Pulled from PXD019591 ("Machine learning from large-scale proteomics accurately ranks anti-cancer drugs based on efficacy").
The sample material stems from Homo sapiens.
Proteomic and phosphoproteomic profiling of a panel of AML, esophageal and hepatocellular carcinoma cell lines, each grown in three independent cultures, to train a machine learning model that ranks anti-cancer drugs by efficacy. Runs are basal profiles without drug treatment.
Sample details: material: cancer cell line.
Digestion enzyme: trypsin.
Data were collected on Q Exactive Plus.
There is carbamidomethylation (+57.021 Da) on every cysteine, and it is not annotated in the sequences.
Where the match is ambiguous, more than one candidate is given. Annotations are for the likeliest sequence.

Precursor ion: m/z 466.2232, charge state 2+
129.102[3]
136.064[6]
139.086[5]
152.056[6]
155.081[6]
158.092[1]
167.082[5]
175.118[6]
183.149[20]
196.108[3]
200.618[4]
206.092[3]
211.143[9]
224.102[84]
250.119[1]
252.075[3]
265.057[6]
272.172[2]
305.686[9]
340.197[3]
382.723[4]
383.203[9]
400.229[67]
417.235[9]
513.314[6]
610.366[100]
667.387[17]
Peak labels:
y1+ 175.118
y4+ 400.229
y4++ 200.618
y5+ 513.314
y6+ 610.366
y6++ 305.686
y7+ 667.387
y8++ 382.723
b2+ 265.057
y1-NH3+ 158.092
y4-NH3+ 383.203
b2-H3PO4+ 167.082
b3-H3PO4+ 224.102
p-H3PO4++ 417.235
internal-PG 155.081
internal-PL-CO 183.149
internal-PL 211.143
Interpretation: S(ph)PGPLPGAR
Match probability: 0.99
Mods: phosphorylation on S1
Elemental formula: C37H63N12O14P
Monoisotopic mass: 930.4324 Da
Precursor mass error: -0.6 ppm
Matched intensity: 92%
Protein's organism: Homo sapiens
Precursor neutral mass: 930.432 Da
Stretches of unproven order: P6-A8